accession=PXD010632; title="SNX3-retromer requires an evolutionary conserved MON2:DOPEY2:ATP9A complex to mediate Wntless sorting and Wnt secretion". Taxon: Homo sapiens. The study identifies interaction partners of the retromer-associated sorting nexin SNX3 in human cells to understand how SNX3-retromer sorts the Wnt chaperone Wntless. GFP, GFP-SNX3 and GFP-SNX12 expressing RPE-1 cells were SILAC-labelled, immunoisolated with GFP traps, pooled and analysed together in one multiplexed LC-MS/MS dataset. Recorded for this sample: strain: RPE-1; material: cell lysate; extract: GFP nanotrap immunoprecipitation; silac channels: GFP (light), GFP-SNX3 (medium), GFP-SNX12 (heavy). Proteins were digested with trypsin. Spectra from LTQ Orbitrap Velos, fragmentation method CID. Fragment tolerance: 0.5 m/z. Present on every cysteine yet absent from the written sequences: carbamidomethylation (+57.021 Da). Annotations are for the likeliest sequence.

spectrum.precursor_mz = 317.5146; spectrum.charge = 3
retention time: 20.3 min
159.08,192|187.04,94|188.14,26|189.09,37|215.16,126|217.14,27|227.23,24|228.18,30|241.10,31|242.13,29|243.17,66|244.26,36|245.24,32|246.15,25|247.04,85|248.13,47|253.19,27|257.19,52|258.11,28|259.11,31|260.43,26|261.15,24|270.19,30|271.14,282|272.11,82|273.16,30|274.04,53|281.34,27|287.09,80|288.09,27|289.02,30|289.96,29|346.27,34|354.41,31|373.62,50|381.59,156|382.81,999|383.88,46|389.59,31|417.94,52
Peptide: no peptide assigned
Neutral mass: 949.522 Da